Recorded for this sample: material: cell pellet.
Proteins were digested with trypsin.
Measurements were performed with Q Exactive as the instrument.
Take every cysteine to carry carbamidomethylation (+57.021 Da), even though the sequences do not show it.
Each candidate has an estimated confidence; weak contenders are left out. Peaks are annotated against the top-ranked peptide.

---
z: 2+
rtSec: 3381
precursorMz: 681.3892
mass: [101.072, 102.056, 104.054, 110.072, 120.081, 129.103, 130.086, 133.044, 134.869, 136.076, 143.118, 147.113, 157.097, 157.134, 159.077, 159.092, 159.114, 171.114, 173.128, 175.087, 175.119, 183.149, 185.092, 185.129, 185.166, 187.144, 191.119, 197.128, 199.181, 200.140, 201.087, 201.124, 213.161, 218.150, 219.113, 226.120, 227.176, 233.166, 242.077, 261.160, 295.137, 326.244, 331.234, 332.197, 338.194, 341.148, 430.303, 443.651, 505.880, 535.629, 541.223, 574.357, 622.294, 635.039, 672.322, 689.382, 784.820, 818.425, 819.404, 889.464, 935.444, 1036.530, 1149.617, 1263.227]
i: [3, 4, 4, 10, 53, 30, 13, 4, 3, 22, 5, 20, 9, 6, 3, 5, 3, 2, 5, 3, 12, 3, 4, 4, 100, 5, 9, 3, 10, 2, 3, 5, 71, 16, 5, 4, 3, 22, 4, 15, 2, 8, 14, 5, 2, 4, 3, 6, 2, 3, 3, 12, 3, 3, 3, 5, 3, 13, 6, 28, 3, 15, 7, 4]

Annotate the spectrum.
147.11 is y1 +K | 218.15 is y2 +A | 331.23 is y3 +L | 430.30 is y4 +V | 574.36 is y6 +GS | 689.38 is y7 +D | 818.43 is y8 +E | 889.46 is y9 +A | 1036.53 is y10 +F | 1149.62 is y11 +I | 213.16 is b2 +VI | 326.24 is b3 +I | 129.10 is y1-H2O | 130.09 is y1-NH3 | 200.14 is y2-H2O | 201.12 is y2-NH3 | 185.17 is a2 | 157.13 is internal LA-CO | 185.13 is internal LA | 191.12 is internal FA-CO | 199.18 is internal II-CO | 201.09 is internal AE | 219.11 is internal FA | 227.18 is internal II | 233.17 is internal IF-CO | 261.16 is internal IF | 332.20 is internal IFA | 102.06 is Imm-E | 120.08 is Imm-F

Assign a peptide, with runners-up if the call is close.
VIIFAEDGSVLAK, probability 99%

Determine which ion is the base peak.
m/z: 185.166 | Ion: a2 | Description: the first 2 residues (VI), charge 1+, minus CO

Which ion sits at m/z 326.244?
You are looking at b3 at m/z 326.244, which corresponds to the first 3 residues (VII), charge 1+.

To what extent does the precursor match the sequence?
Calculated m/z: 681.3874; error: +2.7 ppm.